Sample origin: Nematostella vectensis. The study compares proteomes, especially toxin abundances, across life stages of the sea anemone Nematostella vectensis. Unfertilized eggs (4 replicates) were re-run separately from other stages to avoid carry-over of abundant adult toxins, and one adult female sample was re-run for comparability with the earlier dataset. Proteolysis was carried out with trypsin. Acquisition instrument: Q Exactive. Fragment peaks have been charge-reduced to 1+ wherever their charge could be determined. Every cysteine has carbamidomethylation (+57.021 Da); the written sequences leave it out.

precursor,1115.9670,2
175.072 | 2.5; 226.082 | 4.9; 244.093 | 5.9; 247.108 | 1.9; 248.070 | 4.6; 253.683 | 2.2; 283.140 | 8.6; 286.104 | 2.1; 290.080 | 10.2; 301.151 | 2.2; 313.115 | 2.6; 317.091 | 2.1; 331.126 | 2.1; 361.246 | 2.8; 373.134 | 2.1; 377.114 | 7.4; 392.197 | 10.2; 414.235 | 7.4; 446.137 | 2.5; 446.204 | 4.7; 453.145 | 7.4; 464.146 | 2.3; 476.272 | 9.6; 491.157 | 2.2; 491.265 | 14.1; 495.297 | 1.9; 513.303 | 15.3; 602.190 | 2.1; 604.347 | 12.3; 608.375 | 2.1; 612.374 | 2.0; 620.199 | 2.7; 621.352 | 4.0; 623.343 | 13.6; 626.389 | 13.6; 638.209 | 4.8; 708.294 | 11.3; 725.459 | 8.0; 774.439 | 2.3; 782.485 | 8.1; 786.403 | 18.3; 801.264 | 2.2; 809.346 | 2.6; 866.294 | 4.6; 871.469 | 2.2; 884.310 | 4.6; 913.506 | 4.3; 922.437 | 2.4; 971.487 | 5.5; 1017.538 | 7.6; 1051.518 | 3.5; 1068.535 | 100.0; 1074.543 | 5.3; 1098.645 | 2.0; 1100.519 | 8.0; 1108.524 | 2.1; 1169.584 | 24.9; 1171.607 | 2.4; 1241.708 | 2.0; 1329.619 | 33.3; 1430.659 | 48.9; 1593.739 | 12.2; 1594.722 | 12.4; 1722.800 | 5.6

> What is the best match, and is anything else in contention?
1) SSSSCEYTCTPGQYFDTLK (99%)

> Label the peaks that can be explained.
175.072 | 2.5 [b2]; 226.082 | 4.9 [none]; 244.093 | 5.9 [b3-H2O]; 247.108 | 1.9 [none]; 248.070 | 4.6 [SC internal]; 253.683 | 2.2 [none]; 283.140 | 8.6 [PGQ internal]; 286.104 | 2.1 [none]; 290.080 | 10.2 [CE internal]; 301.151 | 2.2 [none]; 313.115 | 2.6 [none]; 317.091 | 2.1 [none]; 331.126 | 2.1 [b4-H2O]; 361.246 | 2.8 [y3]; 373.134 | 2.1 [none]; 377.114 | 7.4 [SCE internal]; 392.197 | 10.2 [none]; 414.235 | 7.4 [none]; 446.137 | 2.5 [none]; 446.204 | 4.7 [PGQY internal]; 453.145 | 7.4 [CEY internal]; 464.146 | 2.3 [SSCE internal]; 476.272 | 9.6 [y4]; 491.157 | 2.2 [b5-H2O]; 491.265 | 14.1 [none]; 495.297 | 1.9 [none]; 513.303 | 15.3 [none]; 602.190 | 2.1 [none]; 604.347 | 12.3 [none]; 608.375 | 2.1 [none]; 612.374 | 2.0 [none]; 620.199 | 2.7 [b6-H2O]; 621.352 | 4.0 [none]; 623.343 | 13.6 [y5]; 626.389 | 13.6 [none]; 638.209 | 4.8 [b6]; 708.294 | 11.3 [none]; 725.459 | 8.0 [none]; 774.439 | 2.3 [none]; 782.485 | 8.1 [none]; 786.403 | 18.3 [y6]; 801.264 | 2.2 [b7]; 809.346 | 2.6 [none]; 866.294 | 4.6 [none]; 871.469 | 2.2 [none]; 884.310 | 4.6 [b8-H2O]; 913.506 | 4.3 [none]; 922.437 | 2.4 [none]; 971.487 | 5.5 [y8]; 1017.538 | 7.6 [none]; 1051.518 | 3.5 [y9-NH3]; 1068.535 | 100.0 [y9]; 1074.543 | 5.3 [none]; 1098.645 | 2.0 [none]; 1100.519 | 8.0 [none]; 1108.524 | 2.1 [none]; 1169.584 | 24.9 [y10]; 1171.607 | 2.4 [none]; 1241.708 | 2.0 [none]; 1329.619 | 33.3 [y11]; 1430.659 | 48.9 [y12]; 1593.739 | 12.2 [y13]; 1594.722 | 12.4 [none]; 1722.800 | 5.6 [none]